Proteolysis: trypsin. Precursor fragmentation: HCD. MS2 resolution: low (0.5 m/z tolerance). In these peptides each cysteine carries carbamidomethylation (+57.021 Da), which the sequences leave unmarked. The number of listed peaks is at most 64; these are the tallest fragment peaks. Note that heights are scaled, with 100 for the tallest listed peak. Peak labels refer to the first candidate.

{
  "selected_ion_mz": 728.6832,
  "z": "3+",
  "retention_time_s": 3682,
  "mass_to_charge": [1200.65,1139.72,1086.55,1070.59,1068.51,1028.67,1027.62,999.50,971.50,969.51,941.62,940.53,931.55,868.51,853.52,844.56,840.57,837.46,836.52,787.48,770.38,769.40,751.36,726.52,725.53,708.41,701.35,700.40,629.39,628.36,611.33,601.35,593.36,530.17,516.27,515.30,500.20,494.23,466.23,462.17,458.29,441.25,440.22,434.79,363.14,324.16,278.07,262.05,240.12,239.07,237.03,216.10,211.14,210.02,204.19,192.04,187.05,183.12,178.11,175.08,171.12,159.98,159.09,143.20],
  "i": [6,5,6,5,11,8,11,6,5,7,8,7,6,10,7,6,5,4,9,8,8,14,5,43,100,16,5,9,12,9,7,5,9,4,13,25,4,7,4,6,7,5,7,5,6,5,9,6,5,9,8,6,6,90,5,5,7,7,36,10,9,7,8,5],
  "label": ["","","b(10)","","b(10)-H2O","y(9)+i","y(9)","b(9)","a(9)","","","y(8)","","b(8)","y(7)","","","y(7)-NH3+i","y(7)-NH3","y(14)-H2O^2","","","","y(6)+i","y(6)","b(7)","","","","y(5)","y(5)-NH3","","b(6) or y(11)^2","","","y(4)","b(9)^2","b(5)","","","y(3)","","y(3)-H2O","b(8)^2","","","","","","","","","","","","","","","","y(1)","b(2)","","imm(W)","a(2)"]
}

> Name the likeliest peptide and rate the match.
VASVHVDCMSASSQPLGPWR, 99%

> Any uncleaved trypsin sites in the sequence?
It has none.

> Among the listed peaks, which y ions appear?
y1, y3, y4, y5, y6, y7, y8 and y9.

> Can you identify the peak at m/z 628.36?
m/z 628.36 is labelled y(5), which refers to the last 5 residues (LGPWR), charge 1+.